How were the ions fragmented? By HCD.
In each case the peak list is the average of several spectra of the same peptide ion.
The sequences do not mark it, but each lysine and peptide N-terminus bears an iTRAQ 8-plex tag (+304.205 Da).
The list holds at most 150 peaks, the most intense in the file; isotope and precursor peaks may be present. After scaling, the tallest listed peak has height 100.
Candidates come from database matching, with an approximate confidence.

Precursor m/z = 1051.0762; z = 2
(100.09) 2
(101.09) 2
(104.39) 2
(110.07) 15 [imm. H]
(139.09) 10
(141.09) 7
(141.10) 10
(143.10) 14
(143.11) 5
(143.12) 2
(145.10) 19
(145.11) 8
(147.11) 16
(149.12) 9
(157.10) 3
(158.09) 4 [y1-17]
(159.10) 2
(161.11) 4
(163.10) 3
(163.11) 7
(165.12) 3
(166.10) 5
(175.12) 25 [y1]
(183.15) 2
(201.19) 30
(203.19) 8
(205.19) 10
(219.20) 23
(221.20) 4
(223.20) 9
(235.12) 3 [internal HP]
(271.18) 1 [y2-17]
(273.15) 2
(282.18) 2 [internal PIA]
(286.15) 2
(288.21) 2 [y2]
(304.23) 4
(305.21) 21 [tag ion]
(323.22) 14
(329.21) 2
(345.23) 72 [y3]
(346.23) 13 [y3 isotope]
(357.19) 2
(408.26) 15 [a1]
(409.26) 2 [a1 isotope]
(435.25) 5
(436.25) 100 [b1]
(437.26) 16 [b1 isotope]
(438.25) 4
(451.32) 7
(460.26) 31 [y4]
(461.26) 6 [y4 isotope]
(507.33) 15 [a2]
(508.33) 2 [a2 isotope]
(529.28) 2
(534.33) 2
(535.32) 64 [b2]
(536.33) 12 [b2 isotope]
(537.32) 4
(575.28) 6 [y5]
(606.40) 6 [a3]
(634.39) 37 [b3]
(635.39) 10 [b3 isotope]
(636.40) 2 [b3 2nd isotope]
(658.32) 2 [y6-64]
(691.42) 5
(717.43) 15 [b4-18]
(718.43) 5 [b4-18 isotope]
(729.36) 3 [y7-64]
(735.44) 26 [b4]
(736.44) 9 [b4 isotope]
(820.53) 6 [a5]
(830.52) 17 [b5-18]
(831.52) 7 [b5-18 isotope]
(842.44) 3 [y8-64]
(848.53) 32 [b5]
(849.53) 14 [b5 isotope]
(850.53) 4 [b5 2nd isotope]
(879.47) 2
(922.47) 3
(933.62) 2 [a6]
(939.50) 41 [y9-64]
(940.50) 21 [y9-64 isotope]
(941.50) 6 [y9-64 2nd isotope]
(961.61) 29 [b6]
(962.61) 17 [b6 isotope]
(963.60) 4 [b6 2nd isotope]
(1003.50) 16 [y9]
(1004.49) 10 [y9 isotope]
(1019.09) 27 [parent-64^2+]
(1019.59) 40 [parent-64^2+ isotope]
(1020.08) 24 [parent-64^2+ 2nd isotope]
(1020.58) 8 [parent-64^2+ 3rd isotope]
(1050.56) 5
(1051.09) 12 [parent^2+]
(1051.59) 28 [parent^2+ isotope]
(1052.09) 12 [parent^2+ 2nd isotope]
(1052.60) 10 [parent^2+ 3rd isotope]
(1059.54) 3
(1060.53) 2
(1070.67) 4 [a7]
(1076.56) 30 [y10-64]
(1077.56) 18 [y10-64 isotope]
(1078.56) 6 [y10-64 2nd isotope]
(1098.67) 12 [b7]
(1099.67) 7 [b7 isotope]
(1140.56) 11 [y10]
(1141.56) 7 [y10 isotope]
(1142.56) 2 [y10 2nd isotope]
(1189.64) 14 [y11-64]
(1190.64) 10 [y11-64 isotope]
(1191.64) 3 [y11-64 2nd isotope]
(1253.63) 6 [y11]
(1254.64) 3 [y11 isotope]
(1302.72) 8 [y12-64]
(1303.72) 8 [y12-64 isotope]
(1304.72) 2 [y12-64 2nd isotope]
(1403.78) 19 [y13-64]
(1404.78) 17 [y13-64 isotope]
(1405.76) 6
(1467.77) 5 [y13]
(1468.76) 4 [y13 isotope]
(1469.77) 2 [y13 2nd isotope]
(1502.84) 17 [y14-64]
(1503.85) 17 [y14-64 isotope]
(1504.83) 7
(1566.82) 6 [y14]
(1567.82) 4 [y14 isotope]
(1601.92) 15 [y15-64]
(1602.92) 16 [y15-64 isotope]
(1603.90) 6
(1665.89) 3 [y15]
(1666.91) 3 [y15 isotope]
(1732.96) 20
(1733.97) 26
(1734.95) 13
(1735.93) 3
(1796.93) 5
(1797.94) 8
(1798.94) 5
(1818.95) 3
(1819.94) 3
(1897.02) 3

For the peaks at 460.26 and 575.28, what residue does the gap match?
Here the gap is 115.02, a match for aspartate (D) with its residue mass of 115.03.

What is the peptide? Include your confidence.
MVVTLIHPIAM[Oxidation]DDGLR - 0.99